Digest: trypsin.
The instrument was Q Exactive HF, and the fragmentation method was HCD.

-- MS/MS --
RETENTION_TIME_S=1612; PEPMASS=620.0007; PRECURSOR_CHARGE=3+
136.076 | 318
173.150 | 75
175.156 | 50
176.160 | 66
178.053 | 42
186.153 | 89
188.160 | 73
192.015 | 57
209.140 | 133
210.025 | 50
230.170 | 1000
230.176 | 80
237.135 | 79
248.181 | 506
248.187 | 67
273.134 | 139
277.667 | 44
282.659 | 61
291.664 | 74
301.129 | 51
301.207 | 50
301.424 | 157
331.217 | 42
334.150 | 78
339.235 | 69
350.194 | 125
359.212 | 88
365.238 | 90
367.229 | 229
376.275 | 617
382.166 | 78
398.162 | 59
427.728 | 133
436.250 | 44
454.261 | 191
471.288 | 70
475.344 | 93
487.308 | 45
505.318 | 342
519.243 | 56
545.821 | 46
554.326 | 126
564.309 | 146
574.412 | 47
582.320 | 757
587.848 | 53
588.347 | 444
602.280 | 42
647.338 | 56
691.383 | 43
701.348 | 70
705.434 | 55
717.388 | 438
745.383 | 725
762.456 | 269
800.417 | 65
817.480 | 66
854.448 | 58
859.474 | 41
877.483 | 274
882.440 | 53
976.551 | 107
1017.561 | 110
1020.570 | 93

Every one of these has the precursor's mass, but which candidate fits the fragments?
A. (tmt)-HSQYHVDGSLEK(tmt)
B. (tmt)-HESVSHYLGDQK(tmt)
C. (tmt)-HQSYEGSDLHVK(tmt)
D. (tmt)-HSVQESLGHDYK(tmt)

Answer: A
Tally of matched b and y ions: 12 for A, 2 for B, 6 for C and 3 for D.

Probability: 0.99
Fragment matches: 136.08 = Imm-Y, 209.14 = int HV-28, 230.17 = whole tag, 237.14 = int HV, 273.13 = int YH-28, 282.66 = b3-18(2+), 291.66 = b3(2+), 301.13 = int YH, 339.24 = a1, 367.23 = b1, 376.28 = y1, 436.25 = b2-18, 454.26 = b2, 487.31 = y2-18, 505.32 = y2, 554.33 = a3, 564.31 = b3-18, 582.32 = b3, 705.43 = y4, 717.39 = a4, 745.38 = b4, 762.46 = y5, 854.45 = a5, 859.47 = y6-18, 877.48 = y6, 882.44 = b5, 976.55 = y7